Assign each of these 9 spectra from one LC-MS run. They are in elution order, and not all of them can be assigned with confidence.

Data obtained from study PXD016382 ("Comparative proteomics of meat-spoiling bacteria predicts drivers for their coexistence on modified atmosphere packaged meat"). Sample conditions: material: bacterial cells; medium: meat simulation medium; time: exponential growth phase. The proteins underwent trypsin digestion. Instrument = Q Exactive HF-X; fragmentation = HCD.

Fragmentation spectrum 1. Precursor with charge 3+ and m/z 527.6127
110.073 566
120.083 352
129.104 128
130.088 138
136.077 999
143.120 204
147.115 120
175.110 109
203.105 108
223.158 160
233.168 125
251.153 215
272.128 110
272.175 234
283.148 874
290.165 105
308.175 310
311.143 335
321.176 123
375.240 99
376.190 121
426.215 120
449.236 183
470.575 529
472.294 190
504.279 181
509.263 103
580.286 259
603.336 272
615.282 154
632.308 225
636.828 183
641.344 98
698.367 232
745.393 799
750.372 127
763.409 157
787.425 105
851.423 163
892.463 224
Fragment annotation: 110.07 [imm. H] | 470.58 [y12+++] | 120.08 [imm. F] | 308.18 [b3+] | 580.29 [y10++] | 698.37 [y6+] | 143.12 [a2+] | 449.24 [y8++] | 636.83 [y11++] | 504.28 [y4+] | 321.18 [y5++] | 376.19 [int. LFD] | 290.17 [b3-H2O+] | 375.24 [y3+] | 641.34 [y5+]
Putative peptide: AVHLFDAQGHEVTR with an M+1 precursor (99%)
Explained intensity: 36%

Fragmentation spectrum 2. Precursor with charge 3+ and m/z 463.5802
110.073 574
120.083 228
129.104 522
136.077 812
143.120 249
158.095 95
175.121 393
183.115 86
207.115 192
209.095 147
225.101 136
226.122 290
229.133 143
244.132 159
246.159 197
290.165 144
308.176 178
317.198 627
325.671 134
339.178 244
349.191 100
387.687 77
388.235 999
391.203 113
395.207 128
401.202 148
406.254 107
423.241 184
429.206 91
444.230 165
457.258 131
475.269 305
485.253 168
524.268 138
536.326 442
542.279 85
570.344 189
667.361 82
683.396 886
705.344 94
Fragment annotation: 388.24 [y4+] | 136.08 [imm. Y] | 317.20 [y3+] | 110.07 [imm. H] | 175.12 [y1+] | 143.12 [a2+] | 120.08 [imm. F] | 246.16 [y2+] | 570.34 [y6+] | 308.18 [b3+] | 290.17 [b3-H2O+] | 229.13 [y5++] | 524.27 [b5-H2O+] | 225.10 [int. HS] | 457.26 [y5+] | 395.21 [b4+] | 391.20 [int. YNL] | 158.10 [y1-NH3+] | 705.34 [b6+] | 183.12 [int. LS[Dehydrated]] | 542.28 [b5+] | 667.36 [y7-NH3+]
Putative peptide: GIHSFYNLS[Dehydrated]AAAR (80%); other (20%)

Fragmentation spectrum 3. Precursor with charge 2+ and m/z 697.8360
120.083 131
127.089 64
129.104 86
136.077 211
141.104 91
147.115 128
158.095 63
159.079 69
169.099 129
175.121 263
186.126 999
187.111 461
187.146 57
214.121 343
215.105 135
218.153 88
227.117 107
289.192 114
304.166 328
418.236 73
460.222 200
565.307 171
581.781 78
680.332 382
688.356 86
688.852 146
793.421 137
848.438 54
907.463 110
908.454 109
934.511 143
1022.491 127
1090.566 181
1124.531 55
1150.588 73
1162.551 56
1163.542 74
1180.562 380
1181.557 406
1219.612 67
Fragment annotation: 187.11 [a2+] | 1181.56 [y11+ iso1] | 680.33 [y6+] | 1180.56 [y11+] | 565.31 [y5+] | 793.42 [y7+] | 215.11 [b2+] | 120.08 [imm. F] | 147.12 [y1+] | 1022.49 [y9+] | 289.19 [y3+] | 907.46 [y8+] | 218.15 [y2+] | 129.10 [y1-H2O+] | 581.78 [y11-H2O++] | 1163.54 [y11-NH3+] | 418.24 [y4+] | 1162.55 [y11-H2O+]
Putative peptide: N[Deamidated]VGTDNIDFEAAK (85%); NVGTDNIDFEAAK with an M+1 precursor (5%)
The extra dalton could be deamidation or an isotope peak.
Explained intensity: 45%

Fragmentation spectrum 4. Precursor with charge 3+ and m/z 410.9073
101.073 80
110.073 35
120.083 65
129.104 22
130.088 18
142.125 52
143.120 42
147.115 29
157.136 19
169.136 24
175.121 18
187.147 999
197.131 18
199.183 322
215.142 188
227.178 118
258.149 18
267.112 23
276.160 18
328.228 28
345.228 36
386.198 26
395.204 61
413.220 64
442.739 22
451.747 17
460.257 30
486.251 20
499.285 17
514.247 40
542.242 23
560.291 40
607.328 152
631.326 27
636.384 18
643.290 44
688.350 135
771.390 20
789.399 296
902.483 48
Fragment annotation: 187.15 [a2+] | 199.18 [int. IL-CO] | 789.40 [y7+] | 215.14 [b2+] | 688.35 [y6+] | 227.18 [int. IL] | 120.08 [imm. F] | 413.22 [y3+] | 395.20 [y7++] | 902.48 [y8+] | 560.29 [y4+] | 110.07 [imm. H] | 147.12 [y1+] | 328.23 [b3+] | 631.33 [y5+] | 386.20 [y7-H2O++] | 267.11 [int. HE] | 129.10 [y1-H2O+] | 442.74 [y8-H2O++] | 771.39 [y7-H2O+] | 197.13 [b2-H2O+] | 276.16 [y2+] | 258.15 [y2-H2O+] | 130.09 [y1-NH3+] | 499.29 [y9-H2O++] | 451.75 [y8++]
Putative peptide: TILLTGAFHEK with an M+1 precursor (99%)
Explained intensity: 82%

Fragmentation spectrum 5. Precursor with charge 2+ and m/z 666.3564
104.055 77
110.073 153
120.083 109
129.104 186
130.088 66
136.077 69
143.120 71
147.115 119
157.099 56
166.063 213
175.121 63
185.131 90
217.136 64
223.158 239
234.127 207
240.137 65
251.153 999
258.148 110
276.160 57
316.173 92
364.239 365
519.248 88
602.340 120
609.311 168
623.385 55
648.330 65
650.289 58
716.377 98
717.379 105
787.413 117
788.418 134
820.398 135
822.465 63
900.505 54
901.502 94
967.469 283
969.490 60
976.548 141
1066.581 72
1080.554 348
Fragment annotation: 251.15 [b2+] | 364.24 [b3+] | 1080.55 [y9+] | 967.47 [y8+] | 223.16 [a2+] | 129.10 [y1-H2O+] | 609.31 [y10++] | 110.07 [imm. H] | 820.40 [y7+] | 147.12 [y1+] | 258.15 [y2-H2O+] | 120.08 [imm. F] | 519.25 [y4+] | 104.06 [imm. M] | 130.09 [y1-NH3+] | 650.29 [y5+] | 276.16 [y2+]
Putative peptide: LHLFGLMNEEK with an M+1 precursor (99%)
Explained intensity: 62%

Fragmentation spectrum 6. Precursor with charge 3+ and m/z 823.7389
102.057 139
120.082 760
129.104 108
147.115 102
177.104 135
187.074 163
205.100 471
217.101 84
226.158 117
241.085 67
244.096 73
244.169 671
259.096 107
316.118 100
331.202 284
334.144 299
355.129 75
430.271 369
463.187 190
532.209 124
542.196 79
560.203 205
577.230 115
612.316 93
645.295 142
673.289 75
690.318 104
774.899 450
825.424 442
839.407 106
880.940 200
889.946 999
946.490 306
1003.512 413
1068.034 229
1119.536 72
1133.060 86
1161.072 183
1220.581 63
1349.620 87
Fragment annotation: 889.95 [y15++] | 120.08 [imm. F] | 244.17 [y2+] | 205.10 [b2+] | 774.90 [y13++] | 825.42 [y14++] | 1003.51 [y17++] | 430.27 [y4+] | 946.49 [y16++] | 334.14 [b3+] | 331.20 [y3+] | 1068.03 [y18++] | 560.20 [b5-NH3+] | 880.94 [y15-H2O++] | 463.19 [b4+] | 1161.07 [y20++] | 187.07 [int. GE] | 102.06 [imm. E] | 177.10 [a2+] | 226.16 [y2-H2O+] | 577.23 [b5+] | 129.10 [y1-H2O+] | 259.10 [int. EE] | 839.41 [y7+] | 690.32 [b6+] | 147.12 [y1+] | 316.12 [int. GEE] | 612.32 [y10++] | 673.29 [b6-NH3+] | 244.10 [int. EN] | 241.09 [int. EE-H2O]
Putative peptide: FGEENIETPIDRIDYMDVSPK with an M+1 precursor (99%)
Explained intensity: 91%

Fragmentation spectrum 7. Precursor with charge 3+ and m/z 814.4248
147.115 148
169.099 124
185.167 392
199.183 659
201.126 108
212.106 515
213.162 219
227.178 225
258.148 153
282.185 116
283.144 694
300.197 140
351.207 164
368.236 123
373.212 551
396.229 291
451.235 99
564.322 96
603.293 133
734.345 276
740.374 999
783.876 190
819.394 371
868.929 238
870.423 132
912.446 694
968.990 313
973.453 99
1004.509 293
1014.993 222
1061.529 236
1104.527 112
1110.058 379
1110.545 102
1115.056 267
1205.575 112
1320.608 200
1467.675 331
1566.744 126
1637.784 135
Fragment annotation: 185.17 [a2+] | 1115.06 [y21++] | 1014.99 [y19++] | 213.16 [b2+] | 258.15 [y2-H2O+] | 147.12 [y1+] | 300.20 [b3+] | 282.19 [b3-H2O+]
Putative peptide: VLSLGSTALQPLAEQVGTSFQEK with a calcium ion in place of two protons (+37.947 Da) (unlocalised) (35%); other (65%)

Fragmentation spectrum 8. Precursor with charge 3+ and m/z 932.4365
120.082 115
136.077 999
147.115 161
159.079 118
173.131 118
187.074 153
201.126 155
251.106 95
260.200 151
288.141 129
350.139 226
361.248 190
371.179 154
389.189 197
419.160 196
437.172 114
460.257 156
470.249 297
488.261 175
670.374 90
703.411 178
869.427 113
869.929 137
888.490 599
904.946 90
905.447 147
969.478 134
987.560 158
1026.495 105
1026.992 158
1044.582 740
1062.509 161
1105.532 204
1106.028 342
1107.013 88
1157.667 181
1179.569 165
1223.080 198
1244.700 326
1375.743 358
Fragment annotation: 136.08 [imm. Y] | 1106.03 [y20++ iso1] | 350.14 [b3+] | 1105.53 [y20++] | 419.16 [b4-H2O+] | 147.12 [y1+] | 1026.99 [y18++ iso1] | 187.07 [b2+] | 260.20 [y2+] | 905.45 [y16++ iso1] | 869.93 [y15++ iso1] | 969.48 [y8+] | 159.08 [a2+] | 120.08 [imm. F] | 437.17 [b4+] | 869.43 [y15++] | 1026.50 [y18++] | 904.95 [y16++]
Putative peptide: DAYSFSADQAGLDQAFHNMETAYIK with an M+2 precursor (80%); DAYSFSADQ[Deamidated]AGLDQAFHNMETAYIK with an M+1 precursor (5%)
The extra dalton could be deamidation or an isotope peak.

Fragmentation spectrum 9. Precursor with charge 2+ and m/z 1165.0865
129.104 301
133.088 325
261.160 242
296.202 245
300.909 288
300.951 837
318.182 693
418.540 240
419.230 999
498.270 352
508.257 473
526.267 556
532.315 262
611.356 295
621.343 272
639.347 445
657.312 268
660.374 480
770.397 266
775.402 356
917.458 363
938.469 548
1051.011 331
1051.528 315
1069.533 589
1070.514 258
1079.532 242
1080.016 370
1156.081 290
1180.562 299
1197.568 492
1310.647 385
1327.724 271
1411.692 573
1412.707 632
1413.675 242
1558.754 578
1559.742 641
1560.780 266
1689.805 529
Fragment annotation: 419.23 [y4+] | 318.18 [y3+] | 1412.71 [y12+ iso1] | 1558.75 [y13+] | 1411.69 [y12+] | 526.27 [b7+] | 938.47 [y8+] | 1689.81 [y14+] | 1197.57 [y10+] | 660.37 [y6+] | 508.26 [b7-H2O+] | 639.35 [b8+] | 1310.65 [y11+] | 917.46 [b10+] | 775.40 [y7+] | 498.27 [a7+] | 1051.01 [y19++] | 129.10 [y1-H2O+] | 1180.56 [y10-NH3+] | 611.36 [a8+] | 1156.08 [p-NH3++] | 621.34 [b8-H2O+] | 770.40 [b9+] | 532.32 [y5+] | 1070.51 [y20-H2O++] | 1079.53 [y20++] | 261.16 [y2+]
Putative peptide: IGGPSGGLMFTLQMYDQLTGNK with an M+1 precursor (99%)
Explained intensity: 70%